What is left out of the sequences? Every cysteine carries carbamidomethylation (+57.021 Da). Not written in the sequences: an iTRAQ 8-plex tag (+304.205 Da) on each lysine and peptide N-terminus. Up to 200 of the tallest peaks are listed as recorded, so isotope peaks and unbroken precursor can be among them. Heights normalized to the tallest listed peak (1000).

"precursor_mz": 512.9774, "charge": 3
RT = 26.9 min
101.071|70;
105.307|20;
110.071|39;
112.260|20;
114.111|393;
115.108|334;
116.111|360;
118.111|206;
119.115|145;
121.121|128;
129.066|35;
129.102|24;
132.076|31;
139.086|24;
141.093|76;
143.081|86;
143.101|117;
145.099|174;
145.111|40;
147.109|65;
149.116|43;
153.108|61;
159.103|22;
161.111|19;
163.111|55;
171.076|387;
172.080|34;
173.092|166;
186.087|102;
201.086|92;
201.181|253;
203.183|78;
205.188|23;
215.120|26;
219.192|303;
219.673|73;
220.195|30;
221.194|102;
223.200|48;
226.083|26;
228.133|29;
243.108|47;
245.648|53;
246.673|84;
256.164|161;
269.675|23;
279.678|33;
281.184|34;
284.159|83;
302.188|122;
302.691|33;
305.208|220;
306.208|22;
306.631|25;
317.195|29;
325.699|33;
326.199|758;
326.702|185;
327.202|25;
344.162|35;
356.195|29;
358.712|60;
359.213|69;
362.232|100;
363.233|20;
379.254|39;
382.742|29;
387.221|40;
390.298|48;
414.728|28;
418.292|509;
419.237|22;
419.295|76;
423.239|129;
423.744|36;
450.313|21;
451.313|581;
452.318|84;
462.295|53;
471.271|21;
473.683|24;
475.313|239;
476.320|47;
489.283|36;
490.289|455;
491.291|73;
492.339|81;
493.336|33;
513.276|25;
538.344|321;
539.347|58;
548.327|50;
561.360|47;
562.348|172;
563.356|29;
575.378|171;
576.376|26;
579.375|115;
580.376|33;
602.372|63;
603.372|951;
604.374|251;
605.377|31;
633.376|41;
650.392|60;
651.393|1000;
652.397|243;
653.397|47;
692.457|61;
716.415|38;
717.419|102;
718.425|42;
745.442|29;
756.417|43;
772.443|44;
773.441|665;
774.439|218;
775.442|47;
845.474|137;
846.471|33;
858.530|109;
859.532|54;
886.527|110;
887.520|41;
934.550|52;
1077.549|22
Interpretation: GQINQLQK (probable, 90%)
Monoisotopic mass: 1535.9245 Da
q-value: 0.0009
Species: Penaeus vannamei
Measured neutral mass: 1535.910 Da
Order taken from the database: none
Peak labels: b3 at 603.37, y1 at 451.31, b2 at 490.29, reporter ion at 114.11, reporter ion at 116.11, reporter ion at 115.11, b3 isotope at 604.37, reporter ion at 118.11, y2-NH3 at 562.35, a3 at 575.38, reporter ion at 119.12, b5 at 845.47, reporter ion at 121.12, y2 at 579.38, b4 at 717.42, b1 at 362.23, y1 isotope at 452.32, b2 isotope at 491.29, immonium Q at 101.07, y3 at 692.46, a2 at 462.30, y5 at 934.55, y2-H2O at 561.36, b4 isotope at 718.43, y2 isotope at 580.38, b5 isotope at 846.47, b3 2nd isotope at 605.38, y2-NH3 isotope at 563.36, a3 isotope at 576.38, b1 isotope at 363.23

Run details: Organism: Penaeus vannamei. Peptides were generated by digestion with trypsin. Run on Q Exactive HF.